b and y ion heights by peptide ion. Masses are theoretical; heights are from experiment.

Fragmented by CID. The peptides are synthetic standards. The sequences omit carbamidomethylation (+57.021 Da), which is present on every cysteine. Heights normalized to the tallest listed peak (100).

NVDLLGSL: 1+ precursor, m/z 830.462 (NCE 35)
m/z 329.146 h 14 id b3
m/z 389.239 h 4 id y4
m/z 442.230 h 27 id b4
m/z 502.324 h 6 id y5
m/z 555.314 h 72 id b5
m/z 612.335 h 36 id b6
m/z 617.350 h 13 id y6
m/z 699.367 h 100 id b7

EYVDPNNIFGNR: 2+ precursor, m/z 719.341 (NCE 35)
m/z 289.162 h 2 id y2
m/z 293.113 h 13 id b2
m/z 346.183 h 28 id y3
m/z 392.182 h 7 id b3
m/z 466.241 h 52 id y8++
m/z 493.252 h 76 id y4
m/z 507.209 h 14 id b4
m/z 523.754 h 35 id y9++
m/z 573.289 h 19 id y10++
m/z 606.336 h 13 id y5
m/z 654.820 h 2 id y11++
m/z 832.347 h 3 id b7
m/z 834.422 h 5 id y7
m/z 931.474 h 100 id y8
m/z 945.431 h 16 id b8
m/z 1046.501 h 65 id y9
m/z 1092.500 h 7 id b9
m/z 1145.570 h 14 id y10
m/z 1263.564 h 2 id b11

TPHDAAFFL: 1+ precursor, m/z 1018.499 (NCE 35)
m/z 451.194 h 1 id b4
m/z 522.231 h 1 id b5
m/z 593.268 h 4 id b6
m/z 740.336 h 14 id b7
m/z 820.399 h 100 id y7
m/z 887.405 h 24 id b8

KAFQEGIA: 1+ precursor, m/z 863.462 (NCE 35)
m/z 347.208 h 4 id b3
m/z 389.203 h 1 id y4
m/z 475.266 h 4 id b4
m/z 517.262 h 6 id y5
m/z 604.309 h 19 id b5
m/z 661.330 h 7 id b6
m/z 664.330 h 4 id y6
m/z 735.367 h 5 id y7
m/z 774.414 h 100 id b7

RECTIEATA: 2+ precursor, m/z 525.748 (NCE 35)
m/z 191.103 h 5 id y2
m/z 262.140 h 2 id y3
m/z 391.182 h 5 id y4
m/z 430.700 h 9 id b7++
m/z 481.224 h 100 id b8++
m/z 504.266 h 1 id y5
m/z 660.313 h 7 id b5
m/z 789.356 h 7 id b6
m/z 860.393 h 16 id b7

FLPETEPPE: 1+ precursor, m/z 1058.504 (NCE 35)
m/z 342.166 h 90 id y3
m/z 471.209 h 3 id y4
m/z 487.255 h 1 id b4
m/z 572.256 h 3 id y5
m/z 588.303 h 4 id b5
m/z 717.345 h 80 id b6
m/z 798.352 h 100 id y7
m/z 814.398 h 8 id b7
m/z 911.451 h 3 id b8

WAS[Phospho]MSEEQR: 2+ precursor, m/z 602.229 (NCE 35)
m/z 175.119 h 3 id y1
m/z 258.124 h 36 id b2
m/z 281.135 h 3 id y4++
m/z 303.178 h 22 id y2
m/z 324.651 h 2 id y5++
m/z 425.122 h 100 id b3
m/z 432.220 h 26 id y3
m/z 473.670 h 7 id y7++
m/z 509.189 h 9 id y8++
m/z 556.163 h 21 id b4
m/z 561.263 h 31 id y4
m/z 648.295 h 77 id y5
m/z 772.237 h 4 id b6
m/z 779.335 h 26 id y6
m/z 901.280 h 5 id b7
m/z 946.334 h 61 id y7
m/z 1017.371 h 8 id y8
m/z 1029.338 h 2 id b8

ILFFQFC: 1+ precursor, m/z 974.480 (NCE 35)
m/z 326.117 h 13 id y2
m/z 374.244 h 12 id b3
m/z 454.175 h 15 id y3
m/z 521.312 h 12 id b4
m/z 601.244 h 26 id y4
m/z 649.371 h 53 id b5
m/z 748.312 h 35 id y5
m/z 796.439 h 100 id b6
m/z 861.396 h 3 id y6